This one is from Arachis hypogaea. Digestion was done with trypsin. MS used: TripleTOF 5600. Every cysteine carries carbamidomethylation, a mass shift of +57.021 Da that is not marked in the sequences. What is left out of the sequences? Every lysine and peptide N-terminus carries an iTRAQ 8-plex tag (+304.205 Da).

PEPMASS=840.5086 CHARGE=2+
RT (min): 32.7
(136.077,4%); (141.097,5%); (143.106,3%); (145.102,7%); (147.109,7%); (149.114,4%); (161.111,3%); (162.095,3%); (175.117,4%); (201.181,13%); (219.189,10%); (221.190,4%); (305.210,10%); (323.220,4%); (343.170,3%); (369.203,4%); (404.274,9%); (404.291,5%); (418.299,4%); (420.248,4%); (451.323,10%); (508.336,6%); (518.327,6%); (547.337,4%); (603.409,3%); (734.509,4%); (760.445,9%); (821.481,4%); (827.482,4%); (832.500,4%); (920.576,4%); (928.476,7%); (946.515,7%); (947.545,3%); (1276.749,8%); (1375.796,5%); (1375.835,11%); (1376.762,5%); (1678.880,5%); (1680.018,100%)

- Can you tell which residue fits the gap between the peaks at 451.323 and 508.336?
  The peaks are 57.013 apart, matching glycine (G) with residue mass 57.021.

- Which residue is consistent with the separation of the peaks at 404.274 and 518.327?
  The match is asparagine (N): gap 114.053, residue mass 114.043.

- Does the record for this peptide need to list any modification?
  No, there is none to report.

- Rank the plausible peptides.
  * VNLEADILGK (secure, 99%)

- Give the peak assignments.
  404.274  b1
451.323  y1
508.336  y2
518.327  b2
603.409  a3
734.509  y4
760.445  b4
832.500  y5-NH3
920.576  y6
946.515  b6
1276.749  y9
1680.018  p

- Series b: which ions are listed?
  b1, b2, b4 and b6.